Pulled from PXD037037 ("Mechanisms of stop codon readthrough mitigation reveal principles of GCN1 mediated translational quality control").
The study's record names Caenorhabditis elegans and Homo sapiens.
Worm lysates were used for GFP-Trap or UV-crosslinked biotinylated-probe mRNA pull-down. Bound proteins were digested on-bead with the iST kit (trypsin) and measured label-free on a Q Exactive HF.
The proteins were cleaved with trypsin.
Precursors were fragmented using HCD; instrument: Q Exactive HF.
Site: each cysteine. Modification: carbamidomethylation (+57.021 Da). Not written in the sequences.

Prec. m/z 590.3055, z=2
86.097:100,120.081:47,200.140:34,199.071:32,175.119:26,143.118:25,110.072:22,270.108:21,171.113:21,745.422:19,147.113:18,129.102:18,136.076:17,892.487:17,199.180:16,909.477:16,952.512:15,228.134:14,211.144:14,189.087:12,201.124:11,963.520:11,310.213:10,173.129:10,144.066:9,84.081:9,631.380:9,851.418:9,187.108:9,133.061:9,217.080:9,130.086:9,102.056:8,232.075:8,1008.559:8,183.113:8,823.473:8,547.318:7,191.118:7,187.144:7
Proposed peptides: {"DTAFNTELLR": "secure"}
Bond coverage: 5 of 9
From protein: Chloride intracellular channel exl-1 (exl-1, O45405)
Position in protein: 123-132
Peak annotations:
86.097:100 "Imm-L/I",120.081:47 "Imm-F",200.140:34 "unassigned",199.071:32 "b2-H2O",175.119:26 "y1",143.118:25 "unassigned",110.072:22 "unassigned",270.108:21 "b3-H2O",171.113:21 "unassigned",745.422:19 "y6",147.113:18 "unassigned",129.102:18 "unassigned",136.076:17 "unassigned",892.487:17 "y7",199.180:16 "unassigned",909.477:16 "unassigned",952.512:15 "unassigned",228.134:14 "unassigned",211.144:14 "unassigned",189.087:12 "a2",201.124:11 "unassigned",963.520:11 "y8",310.213:10 "unassigned",173.129:10 "unassigned",144.066:9 "unassigned",84.081:9 "unassigned",631.380:9 "y5",851.418:9 "unassigned",187.108:9 "unassigned",133.061:9 "unassigned",217.080:9 "b2",130.086:9 "unassigned",102.056:8 "Imm-E",232.075:8 "unassigned",1008.559:8 "unassigned",183.113:8 "unassigned",823.473:8 "unassigned",547.318:7 "unassigned",191.118:7 "unassigned",187.144:7 "unassigned"